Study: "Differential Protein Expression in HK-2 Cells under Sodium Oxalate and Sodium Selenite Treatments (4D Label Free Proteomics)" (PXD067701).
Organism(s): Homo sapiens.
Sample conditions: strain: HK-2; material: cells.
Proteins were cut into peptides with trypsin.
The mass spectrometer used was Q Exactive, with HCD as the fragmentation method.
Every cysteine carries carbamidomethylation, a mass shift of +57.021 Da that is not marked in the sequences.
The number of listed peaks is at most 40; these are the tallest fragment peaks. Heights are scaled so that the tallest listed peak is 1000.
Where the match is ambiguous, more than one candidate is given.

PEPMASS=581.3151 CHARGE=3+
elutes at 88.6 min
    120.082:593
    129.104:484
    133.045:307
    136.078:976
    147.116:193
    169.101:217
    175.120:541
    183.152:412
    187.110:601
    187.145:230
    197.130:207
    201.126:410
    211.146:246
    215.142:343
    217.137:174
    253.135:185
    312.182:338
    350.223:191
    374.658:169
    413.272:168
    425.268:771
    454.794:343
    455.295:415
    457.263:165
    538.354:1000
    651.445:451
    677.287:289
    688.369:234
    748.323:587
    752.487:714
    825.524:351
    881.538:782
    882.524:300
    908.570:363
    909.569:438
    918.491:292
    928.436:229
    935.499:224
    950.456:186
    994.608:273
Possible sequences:
* YPAACNALETLLIHR, secure, 99%
Molecular formula: C77H124N22O22S | Share of listed intensity explained: 44% | Protein: Delta-1-pyrroline-5-carboxylate synthase (ALDH18A1, P54886) | Location: 608-622 | Precursor neutral mass: 1740.923 Da | Cleavage: one end was not made by the enzyme
Explained peaks: 133.05 imm. C(cam) | 136.08 imm. Y | 175.12 y1 | 312.18 y2 | 425.27 y3 | 538.35 y4 | 651.45 y5 | 677.29 b6 | 748.32 b7 | 752.49 y6 | 881.54 y7